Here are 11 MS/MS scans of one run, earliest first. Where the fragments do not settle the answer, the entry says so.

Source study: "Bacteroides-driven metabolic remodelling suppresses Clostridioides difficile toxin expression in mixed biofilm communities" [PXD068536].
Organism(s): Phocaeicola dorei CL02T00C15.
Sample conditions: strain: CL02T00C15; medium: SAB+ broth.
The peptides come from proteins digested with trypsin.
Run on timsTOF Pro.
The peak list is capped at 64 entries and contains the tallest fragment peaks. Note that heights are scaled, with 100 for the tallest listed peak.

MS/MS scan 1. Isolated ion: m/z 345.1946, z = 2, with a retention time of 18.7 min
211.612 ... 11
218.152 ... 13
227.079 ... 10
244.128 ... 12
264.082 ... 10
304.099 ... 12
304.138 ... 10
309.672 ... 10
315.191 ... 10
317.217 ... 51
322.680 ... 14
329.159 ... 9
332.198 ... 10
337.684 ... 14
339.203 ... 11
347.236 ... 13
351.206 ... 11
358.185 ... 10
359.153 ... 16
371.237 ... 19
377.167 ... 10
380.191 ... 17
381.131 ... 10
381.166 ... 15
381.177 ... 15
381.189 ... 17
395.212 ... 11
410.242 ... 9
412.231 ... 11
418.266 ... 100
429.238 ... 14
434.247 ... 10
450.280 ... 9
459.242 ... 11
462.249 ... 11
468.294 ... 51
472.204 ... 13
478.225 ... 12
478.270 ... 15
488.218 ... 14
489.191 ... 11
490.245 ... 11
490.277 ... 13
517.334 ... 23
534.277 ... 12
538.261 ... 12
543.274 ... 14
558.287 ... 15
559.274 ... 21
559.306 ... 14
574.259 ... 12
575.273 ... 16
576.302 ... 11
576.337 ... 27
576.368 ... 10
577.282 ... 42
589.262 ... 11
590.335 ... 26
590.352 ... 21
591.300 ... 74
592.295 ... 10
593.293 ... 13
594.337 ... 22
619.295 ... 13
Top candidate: DGVTVAK (0.75)
What each peak is: 218.152 = y2 | 244.128 = a3 | 317.217 = y3 | 418.266 = y4 | 517.334 = y5 | 543.274 = b6

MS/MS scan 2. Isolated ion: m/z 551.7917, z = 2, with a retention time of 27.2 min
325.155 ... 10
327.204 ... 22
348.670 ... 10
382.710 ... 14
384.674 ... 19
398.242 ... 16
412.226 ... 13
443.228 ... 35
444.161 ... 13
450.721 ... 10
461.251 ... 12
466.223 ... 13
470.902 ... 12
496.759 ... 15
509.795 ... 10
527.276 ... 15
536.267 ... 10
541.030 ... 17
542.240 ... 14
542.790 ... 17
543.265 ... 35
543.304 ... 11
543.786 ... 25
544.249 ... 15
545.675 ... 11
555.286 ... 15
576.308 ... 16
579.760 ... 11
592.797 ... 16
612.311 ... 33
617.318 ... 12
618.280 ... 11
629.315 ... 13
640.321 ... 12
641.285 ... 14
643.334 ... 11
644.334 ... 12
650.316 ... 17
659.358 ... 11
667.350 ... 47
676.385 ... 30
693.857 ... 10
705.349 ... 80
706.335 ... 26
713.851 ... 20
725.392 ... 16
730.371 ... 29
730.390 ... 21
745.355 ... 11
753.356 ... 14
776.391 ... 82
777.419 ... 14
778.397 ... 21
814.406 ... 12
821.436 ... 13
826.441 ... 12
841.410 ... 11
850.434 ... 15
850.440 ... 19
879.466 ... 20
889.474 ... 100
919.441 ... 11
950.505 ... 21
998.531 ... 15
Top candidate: NVLAESGGVTR (0.90)
Chemical formula: C45H79N15O17 | Precursor mass error: -8.1 ppm | Share of listed intensity explained: 27% | Residues the ladder does not order: N1-V2, S6-R11
What each peak is: 327.204 = b3 | 398.242 = b4 | 527.276 = b5 | 542.790 = parent-H2O^2+ | 576.308 = y6 | 705.349 = y7 | 776.391 = y8 | 889.474 = y9

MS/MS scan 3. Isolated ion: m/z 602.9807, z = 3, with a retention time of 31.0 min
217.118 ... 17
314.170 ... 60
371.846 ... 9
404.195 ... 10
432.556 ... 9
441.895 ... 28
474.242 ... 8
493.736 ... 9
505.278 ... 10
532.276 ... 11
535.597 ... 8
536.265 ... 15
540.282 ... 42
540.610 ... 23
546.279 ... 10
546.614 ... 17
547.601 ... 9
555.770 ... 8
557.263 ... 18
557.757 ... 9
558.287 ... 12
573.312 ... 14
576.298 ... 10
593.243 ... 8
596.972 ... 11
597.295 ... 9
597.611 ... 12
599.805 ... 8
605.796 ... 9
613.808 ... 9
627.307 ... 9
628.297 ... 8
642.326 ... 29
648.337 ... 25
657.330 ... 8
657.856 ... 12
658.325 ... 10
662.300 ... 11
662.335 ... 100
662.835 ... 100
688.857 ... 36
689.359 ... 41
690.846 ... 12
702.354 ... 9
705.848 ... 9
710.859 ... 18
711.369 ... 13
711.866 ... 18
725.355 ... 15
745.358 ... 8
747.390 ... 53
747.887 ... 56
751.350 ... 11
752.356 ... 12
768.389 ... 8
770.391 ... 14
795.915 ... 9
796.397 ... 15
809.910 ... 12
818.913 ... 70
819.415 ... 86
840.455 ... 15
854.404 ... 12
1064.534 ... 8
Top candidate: no confident match

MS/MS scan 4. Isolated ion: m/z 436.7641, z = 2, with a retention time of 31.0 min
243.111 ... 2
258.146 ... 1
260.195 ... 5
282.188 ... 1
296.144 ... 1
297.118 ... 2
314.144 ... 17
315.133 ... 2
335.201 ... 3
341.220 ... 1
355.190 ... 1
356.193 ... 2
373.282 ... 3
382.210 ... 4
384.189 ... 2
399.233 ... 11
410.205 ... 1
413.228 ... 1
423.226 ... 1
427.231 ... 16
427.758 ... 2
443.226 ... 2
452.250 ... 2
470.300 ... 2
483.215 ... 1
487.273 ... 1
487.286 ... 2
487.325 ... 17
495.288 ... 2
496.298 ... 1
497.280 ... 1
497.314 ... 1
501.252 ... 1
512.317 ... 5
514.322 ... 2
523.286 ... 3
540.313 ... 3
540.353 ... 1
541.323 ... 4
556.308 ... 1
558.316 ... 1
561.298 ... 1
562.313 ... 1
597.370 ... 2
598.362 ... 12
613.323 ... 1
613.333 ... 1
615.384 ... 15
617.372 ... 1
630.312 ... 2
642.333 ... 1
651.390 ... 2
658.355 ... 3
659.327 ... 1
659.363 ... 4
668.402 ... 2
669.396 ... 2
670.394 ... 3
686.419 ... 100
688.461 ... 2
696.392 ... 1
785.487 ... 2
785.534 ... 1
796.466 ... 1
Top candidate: SVAQNILK (0.99)
Chemical formula: C38H69N11O12 | Precursor mass error: +1.1 ppm | Share of listed intensity explained: 69% | Residues the ladder does not order: L7-K8
What each peak is: 243.111 = QN internal | 258.146 = b3 | 260.195 = y2 | 314.144 = AQN internal | 335.201 = y6-NH3^2+ | 341.220 = NIL internal | 356.193 = QNI internal | 373.282 = y3 | 427.231 = AQNI internal | 427.758 = parent-H2O^2+ | 470.300 = y4-NH3 | 483.215 = b5-NH3 | 487.325 = y4 | 598.362 = y5-NH3 | 613.333 = b6 | 615.384 = y5 | 669.396 = y6-NH3 | 686.419 = y6 | 785.487 = y7

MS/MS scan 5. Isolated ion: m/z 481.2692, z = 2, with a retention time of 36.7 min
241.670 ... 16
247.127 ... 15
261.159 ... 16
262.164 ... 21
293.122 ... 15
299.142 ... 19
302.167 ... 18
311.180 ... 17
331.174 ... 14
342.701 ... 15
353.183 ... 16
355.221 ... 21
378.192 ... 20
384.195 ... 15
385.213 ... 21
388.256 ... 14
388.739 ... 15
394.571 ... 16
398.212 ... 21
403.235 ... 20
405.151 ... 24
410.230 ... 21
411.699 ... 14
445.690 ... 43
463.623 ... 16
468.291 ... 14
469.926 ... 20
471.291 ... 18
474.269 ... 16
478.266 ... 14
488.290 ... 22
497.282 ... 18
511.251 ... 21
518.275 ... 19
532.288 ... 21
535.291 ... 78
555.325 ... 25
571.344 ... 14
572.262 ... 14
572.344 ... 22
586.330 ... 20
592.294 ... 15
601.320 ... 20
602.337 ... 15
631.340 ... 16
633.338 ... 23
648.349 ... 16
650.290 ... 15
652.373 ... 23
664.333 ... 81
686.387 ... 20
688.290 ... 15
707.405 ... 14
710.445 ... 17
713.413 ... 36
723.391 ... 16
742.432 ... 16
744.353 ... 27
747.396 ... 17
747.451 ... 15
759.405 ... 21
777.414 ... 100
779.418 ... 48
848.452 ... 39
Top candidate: no confident match

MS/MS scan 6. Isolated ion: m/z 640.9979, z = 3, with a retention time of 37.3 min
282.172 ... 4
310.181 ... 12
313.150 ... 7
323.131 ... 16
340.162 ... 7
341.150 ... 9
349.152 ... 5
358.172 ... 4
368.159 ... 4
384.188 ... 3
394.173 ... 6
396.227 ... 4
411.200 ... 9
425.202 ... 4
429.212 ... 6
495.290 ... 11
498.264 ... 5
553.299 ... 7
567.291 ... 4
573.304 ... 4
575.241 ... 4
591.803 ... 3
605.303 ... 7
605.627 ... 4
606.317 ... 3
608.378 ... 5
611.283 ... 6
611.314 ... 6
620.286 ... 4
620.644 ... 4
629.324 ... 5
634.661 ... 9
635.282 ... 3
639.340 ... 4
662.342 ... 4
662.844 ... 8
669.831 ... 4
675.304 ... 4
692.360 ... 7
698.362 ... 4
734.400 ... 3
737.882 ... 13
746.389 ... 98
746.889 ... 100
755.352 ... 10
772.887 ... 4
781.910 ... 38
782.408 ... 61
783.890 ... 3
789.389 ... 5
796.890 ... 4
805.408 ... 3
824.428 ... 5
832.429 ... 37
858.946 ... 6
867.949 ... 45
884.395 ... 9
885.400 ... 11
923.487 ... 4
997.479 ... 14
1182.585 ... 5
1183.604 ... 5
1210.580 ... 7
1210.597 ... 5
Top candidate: unknown
Several fragments fit a peptide of similar m/z: ANATAPAINVIESDKDYK (3+), giving 358.172 = b4 | 425.202 = y3 | 429.212 = b5 | 553.299 = y4 | 755.352 = y6 | 824.428 = b9 | 884.395 = y7 | 997.479 = y8 | 1210.597 = y10

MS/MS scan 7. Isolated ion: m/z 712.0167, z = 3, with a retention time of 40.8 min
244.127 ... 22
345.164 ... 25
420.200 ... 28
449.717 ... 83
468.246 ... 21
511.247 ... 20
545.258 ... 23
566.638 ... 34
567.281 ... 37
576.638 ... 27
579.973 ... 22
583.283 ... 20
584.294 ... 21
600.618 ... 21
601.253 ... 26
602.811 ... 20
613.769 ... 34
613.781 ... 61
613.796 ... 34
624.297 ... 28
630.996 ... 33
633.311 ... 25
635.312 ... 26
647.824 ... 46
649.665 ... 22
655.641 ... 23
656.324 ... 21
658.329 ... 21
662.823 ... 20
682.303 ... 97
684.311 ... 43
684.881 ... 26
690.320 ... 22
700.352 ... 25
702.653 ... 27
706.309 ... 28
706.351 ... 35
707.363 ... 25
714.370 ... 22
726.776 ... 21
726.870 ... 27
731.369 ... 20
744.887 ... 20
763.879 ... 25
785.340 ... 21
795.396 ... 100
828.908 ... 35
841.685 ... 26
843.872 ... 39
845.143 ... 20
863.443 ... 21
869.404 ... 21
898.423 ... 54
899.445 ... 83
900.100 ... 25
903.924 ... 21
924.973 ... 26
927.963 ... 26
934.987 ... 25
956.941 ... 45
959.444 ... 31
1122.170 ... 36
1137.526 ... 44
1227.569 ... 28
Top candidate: IKPNDTNDVNDLLDAEGYK (0.90)
Chemical formula: C91H144N24O35 | Precursor mass error: +2.7 ppm | Share of listed intensity explained: 27% | Residues the ladder does not order: I1-D8, N10-D11, A15-K19
What each peak is: 449.717 = b8^2+ | 567.281 = y5 | 613.781 = b11^2+ | 682.303 = y6 | 706.351 = parent-NH3^3+ | 726.870 = b13^2+ | 795.396 = y7 | 898.423 = b8 | 903.924 = b17-H2O^2+ | 1137.526 = y10

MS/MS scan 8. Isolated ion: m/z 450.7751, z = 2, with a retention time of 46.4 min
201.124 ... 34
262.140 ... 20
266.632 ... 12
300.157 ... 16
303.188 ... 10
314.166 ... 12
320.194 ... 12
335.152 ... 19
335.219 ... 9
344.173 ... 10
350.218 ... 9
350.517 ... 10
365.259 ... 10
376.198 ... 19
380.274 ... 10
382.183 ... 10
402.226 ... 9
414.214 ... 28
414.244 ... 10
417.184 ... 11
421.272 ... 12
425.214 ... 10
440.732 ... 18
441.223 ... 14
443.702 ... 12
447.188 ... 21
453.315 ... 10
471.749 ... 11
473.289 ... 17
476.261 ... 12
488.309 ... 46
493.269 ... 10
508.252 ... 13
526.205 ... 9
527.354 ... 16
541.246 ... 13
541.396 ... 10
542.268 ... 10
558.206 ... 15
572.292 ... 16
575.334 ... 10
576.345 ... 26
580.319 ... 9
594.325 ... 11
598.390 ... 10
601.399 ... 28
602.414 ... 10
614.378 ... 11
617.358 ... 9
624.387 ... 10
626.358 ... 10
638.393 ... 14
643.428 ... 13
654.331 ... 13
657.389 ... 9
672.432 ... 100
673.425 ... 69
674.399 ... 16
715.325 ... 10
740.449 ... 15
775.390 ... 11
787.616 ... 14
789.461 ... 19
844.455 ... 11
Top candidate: DLALLIDK (0.95)
Chemical formula: C41H73N9O13 | Precursor mass error: +3.2 ppm | Share of listed intensity explained: 24% | Residues the ladder does not order: D1-L2, D7-K8
What each peak is: 201.124 = a2 | 262.140 = y2 | 300.157 = b3 | 488.309 = y4 | 601.399 = y5 | 672.432 = y6

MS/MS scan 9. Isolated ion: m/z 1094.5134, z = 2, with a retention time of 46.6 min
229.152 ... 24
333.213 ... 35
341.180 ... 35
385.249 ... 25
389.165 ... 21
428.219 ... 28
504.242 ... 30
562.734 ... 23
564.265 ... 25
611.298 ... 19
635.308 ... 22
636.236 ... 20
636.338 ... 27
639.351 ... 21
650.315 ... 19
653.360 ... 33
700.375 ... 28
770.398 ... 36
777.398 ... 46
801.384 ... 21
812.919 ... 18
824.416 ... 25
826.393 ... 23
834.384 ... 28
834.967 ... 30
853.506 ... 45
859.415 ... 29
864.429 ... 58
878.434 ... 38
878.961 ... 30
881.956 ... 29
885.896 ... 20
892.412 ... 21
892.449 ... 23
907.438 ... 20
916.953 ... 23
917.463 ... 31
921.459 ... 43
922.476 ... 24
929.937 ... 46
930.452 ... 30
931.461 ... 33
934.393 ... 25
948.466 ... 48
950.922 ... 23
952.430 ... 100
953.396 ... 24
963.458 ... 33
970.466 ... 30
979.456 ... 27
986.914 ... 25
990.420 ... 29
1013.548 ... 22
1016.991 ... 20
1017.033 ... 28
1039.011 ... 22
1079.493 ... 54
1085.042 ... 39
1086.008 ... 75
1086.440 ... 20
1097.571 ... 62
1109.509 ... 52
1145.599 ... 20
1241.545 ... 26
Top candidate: IGLTYEAEAMNMSSDEIVSK (0.90)
Chemical formula: C92H150N22O35S2 | Precursor mass error: +2.2 ppm | Share of listed intensity explained: 16% | Residues the ladder does not order: I1-A9, N11-M12, S14-I17, V18-K20
What each peak is: 333.213 = y3 | 777.398 = y7 | 859.415 = b8-H2O | 864.429 = y8 | 930.452 = b9-H2O | 931.461 = b9-H2O M+1 | 948.466 = b9 | 1109.509 = y10

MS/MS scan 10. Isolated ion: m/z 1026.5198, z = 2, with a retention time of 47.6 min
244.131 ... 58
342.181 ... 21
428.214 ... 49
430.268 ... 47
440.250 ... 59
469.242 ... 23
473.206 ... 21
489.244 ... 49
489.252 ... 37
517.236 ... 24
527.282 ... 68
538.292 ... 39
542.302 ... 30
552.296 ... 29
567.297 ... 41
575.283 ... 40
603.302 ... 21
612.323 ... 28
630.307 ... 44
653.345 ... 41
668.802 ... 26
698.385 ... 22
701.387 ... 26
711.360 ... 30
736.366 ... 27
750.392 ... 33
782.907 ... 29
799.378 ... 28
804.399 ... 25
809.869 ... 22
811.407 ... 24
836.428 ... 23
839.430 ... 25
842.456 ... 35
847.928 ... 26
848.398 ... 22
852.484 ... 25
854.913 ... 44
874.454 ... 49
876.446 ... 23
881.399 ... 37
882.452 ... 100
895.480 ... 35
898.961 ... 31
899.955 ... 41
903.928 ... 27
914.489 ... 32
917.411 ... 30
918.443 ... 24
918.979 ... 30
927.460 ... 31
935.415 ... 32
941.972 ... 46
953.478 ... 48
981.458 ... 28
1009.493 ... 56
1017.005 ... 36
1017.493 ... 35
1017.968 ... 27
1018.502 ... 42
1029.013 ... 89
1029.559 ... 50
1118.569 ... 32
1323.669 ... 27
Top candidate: unknown

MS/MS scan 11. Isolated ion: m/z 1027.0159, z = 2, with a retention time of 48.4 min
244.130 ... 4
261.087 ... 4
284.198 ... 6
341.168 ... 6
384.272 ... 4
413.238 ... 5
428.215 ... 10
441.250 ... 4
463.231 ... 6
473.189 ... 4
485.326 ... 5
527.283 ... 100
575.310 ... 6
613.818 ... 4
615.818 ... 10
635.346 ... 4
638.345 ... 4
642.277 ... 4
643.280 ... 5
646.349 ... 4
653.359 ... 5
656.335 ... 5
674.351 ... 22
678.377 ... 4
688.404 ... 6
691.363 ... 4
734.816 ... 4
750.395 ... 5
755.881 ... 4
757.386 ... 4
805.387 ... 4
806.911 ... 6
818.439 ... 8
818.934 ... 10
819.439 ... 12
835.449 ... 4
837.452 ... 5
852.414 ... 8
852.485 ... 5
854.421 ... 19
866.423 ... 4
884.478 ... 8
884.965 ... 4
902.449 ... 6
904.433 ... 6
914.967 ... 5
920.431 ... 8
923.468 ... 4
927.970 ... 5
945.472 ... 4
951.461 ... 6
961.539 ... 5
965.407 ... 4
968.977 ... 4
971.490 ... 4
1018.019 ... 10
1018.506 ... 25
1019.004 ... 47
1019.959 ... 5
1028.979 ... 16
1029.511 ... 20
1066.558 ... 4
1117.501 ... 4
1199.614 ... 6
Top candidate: unknown